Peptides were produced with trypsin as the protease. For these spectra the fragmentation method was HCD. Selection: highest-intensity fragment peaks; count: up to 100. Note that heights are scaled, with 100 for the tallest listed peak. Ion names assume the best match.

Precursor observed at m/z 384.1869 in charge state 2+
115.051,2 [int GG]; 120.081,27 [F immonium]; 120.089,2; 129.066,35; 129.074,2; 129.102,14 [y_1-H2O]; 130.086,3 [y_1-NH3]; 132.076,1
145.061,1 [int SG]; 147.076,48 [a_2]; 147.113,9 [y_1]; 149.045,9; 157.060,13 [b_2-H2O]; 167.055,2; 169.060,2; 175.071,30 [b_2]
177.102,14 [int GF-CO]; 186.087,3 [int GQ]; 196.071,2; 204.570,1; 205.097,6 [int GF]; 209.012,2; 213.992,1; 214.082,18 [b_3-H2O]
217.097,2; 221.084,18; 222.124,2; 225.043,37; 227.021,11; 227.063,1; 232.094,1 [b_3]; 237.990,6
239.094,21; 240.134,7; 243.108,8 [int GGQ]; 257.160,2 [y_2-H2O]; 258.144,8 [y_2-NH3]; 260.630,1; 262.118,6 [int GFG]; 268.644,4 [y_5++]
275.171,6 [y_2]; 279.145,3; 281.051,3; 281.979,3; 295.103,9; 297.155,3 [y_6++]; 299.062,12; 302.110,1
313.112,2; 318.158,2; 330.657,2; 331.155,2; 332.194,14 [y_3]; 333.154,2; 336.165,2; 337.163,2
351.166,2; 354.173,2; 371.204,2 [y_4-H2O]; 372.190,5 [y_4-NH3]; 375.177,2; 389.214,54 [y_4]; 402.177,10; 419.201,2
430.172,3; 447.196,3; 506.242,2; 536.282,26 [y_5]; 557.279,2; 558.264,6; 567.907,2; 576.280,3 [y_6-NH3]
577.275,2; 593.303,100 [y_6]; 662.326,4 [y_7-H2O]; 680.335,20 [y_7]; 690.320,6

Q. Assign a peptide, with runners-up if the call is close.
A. SSGFGGQK
How sure: near certain, 99%
Other contenders: none in contention

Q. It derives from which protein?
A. Putative ankyrin repeat domain-containing protein 26-like protein (ANKRD26P1, Q6NSI1), residues 4 to 11.

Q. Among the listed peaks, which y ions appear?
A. y1, y2, y3, y4, y5, y6 and y7.